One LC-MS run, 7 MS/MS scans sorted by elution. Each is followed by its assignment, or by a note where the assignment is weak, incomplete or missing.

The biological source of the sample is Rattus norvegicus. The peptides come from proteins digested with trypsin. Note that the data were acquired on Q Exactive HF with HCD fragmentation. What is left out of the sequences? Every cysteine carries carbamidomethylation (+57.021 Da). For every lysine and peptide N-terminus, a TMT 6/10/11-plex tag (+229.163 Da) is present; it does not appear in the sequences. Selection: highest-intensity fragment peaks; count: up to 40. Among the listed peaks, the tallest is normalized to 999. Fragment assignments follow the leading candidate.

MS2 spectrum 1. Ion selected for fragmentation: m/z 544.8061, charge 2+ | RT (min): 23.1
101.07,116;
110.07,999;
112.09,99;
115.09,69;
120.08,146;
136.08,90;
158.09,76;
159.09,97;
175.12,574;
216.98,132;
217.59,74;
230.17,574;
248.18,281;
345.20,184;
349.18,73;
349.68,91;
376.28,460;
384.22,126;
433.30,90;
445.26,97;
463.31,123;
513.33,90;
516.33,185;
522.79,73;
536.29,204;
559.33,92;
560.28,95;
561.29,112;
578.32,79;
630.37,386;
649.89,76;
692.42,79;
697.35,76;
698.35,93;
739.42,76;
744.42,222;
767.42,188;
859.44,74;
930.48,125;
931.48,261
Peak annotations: 175.12 -> y(1) +R, 744.42 -> y(6), 345.20 -> b(1) +D, 559.33 -> b(3) +LT, 630.37 -> b(4) +A, 767.42 -> b(5) +H, 384.22 -> b(5) 2+, 158.09 -> y(1)-NH3, 536.29 -> prec-NH3 2+, 110.07 -> H immonium, 112.09 -> R-NH3 immonium, 120.08 -> F immonium, 230.17 -> intact tag
Call: DLTAHFR
Assignment confidence: secure, 99%
Runners-up: -
Theoretical neutral mass: 1087.5977 Da
Cleavages seen: 5 of 6
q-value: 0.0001

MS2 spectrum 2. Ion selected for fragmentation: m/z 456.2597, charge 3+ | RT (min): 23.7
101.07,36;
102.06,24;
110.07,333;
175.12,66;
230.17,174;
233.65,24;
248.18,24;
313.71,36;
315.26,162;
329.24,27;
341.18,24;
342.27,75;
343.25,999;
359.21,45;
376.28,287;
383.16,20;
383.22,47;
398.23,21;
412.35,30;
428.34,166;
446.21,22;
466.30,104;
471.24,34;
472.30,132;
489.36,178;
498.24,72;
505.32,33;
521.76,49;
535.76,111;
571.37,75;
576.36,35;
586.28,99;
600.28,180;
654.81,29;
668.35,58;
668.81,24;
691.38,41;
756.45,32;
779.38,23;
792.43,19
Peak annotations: 175.12 -> y(1) +R, 383.22 -> y(3) +AH, 498.24 -> y(4) +D, 668.35 -> y(6) +GI, 359.21 -> b(1) +E, 472.30 -> b(2) +I, 571.37 -> b(3) +V, 756.45 -> b(5) +QG, 779.38 -> y(7)-NH3, 101.07 -> Q immonium, 102.06 -> E immonium, 110.07 -> H immonium, 230.17 -> intact tag
Call: EIVQGIDAHR
Assignment confidence: secure, 99%
Runners-up: -
Theoretical neutral mass: 1365.7568 Da
Cleavages seen: 8 of 9
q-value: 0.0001

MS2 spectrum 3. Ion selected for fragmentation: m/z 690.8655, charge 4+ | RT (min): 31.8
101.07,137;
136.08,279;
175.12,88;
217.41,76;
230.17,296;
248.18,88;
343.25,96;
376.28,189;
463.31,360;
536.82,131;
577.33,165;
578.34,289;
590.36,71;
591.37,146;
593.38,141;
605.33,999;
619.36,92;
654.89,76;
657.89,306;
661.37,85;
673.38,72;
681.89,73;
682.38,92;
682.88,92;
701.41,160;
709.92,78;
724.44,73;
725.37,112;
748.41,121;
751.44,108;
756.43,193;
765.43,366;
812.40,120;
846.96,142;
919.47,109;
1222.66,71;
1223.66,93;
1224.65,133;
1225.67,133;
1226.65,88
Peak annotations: 376.28 -> y(1) +K, 463.31 -> y(2) +S, 578.34 -> y(3) +D, 725.37 -> y(4) +M(ox), 812.40 -> y(5) +S, 536.82 -> b(5) 2+, 657.89 -> b(7) 2+ +LE, 701.41 -> b(8) 2+ +S, 765.43 -> b(9) 2+ +Q, 846.96 -> b(10) 2+ +Y, 661.37 -> y(4)-CH4SO, 748.41 -> y(5)-CH4SO, 756.43 -> b(9)-H2O 2+, 101.07 -> Q immonium, 136.08 -> Y immonium, 230.17 -> intact tag
Call: KINEELESQYQQSM(ox)DSK
Assignment confidence: secure, 99%
Runners-up: -
Theoretical neutral mass: 2759.4256 Da
Cleavages seen: 10 of 16
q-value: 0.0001

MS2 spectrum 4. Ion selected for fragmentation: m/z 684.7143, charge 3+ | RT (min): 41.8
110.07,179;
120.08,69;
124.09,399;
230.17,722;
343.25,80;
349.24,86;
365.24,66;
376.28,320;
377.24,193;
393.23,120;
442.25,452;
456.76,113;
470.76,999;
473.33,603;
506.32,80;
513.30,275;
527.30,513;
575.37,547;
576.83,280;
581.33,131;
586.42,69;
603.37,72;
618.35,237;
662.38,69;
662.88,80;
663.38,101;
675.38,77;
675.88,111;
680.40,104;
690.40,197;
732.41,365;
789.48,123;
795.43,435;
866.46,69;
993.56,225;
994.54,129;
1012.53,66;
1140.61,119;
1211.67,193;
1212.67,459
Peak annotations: 376.28 -> y(1) +K, 473.33 -> y(2) +P, 586.42 -> y(3) +I, 343.25 -> b(1) +I, 506.32 -> b(2) +Y, 603.37 -> b(3) +P, 575.37 -> a(3), 663.38 -> prec-CH4SO 3+, 110.07 -> H immonium, 120.08 -> F immonium, 230.17 -> intact tag
Call: IYPTTFTM(ox)EHIPK
Assignment confidence: secure, 99%
Runners-up: -
Theoretical neutral mass: 2051.1167 Da
Cleavages seen: 6 of 12
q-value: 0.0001
Probable second peptide in the scan: FGFVDAQK (2+, m/z 685.40): 581.33 -> b(3), 680.40 -> b(4), 690.40 -> y(4), 795.43 -> b(5), 866.46 -> b(6), 993.56 -> y(7)

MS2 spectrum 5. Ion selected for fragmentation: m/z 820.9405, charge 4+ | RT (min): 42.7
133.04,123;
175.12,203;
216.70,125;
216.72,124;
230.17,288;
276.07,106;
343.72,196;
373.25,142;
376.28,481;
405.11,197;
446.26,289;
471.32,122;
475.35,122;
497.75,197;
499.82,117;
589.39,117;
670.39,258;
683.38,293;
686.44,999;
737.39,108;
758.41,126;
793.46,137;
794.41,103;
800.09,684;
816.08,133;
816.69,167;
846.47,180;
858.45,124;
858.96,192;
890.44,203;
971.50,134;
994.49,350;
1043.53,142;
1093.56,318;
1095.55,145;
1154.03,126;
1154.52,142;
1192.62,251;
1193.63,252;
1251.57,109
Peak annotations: 175.12 -> y(1) +R, 446.26 -> y(5) 2+, 971.50 -> y(15) 2+, 373.25 -> b(3) 2+ +SAK, 499.82 -> b(6) 2+ +PVG, 670.39 -> b(9) 2+ +PED, 816.69 -> prec-NH3 4+, 230.17 -> intact tag
Call: SAKPVGPEDMGATAVYELDTEKER
Assignment confidence: uncertain, 60%
Runners-up: -

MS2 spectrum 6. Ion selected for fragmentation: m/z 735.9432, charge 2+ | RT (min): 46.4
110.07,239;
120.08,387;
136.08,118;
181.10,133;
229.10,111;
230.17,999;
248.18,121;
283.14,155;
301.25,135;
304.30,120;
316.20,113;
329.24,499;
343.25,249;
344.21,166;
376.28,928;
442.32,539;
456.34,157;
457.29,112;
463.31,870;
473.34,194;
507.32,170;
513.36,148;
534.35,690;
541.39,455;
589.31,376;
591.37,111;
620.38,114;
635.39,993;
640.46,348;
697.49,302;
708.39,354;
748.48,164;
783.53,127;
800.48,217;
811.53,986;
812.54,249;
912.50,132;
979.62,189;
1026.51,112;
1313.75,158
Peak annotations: 376.28 -> y(1) +K, 591.37 -> y(3) +TN, 344.21 -> b(1) +N, 457.29 -> b(2) +L, 120.08 -> F immonium, 136.08 -> Y immonium, 230.17 -> intact tag
Call: NLYFLTNK
Assignment confidence: probable, 90%
Runners-up: -
Theoretical neutral mass: 1469.8648 Da
Cleavages seen: 4 of 7
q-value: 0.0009

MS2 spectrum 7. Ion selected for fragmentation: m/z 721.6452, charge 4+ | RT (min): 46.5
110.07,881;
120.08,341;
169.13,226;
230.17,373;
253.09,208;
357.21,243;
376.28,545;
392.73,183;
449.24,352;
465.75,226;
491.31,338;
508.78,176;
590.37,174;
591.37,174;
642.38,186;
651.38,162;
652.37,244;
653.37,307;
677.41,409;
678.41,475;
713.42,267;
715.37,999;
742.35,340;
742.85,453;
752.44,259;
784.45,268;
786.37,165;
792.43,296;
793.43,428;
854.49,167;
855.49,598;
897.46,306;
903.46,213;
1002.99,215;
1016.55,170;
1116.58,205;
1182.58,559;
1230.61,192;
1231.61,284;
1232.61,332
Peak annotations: 897.46 -> y(8), 449.24 -> y(8) 2+, 1182.58 -> y(11) +PGM, 642.38 -> b(5), 713.42 -> b(6) +A, 784.45 -> b(7) +A, 855.49 -> b(8) +A, 230.17 -> intact tag
Call: AVQGGAAAPVVGAVQPVPGMPPMTQAPR
Assignment confidence: uncertain, 60%
Runners-up: -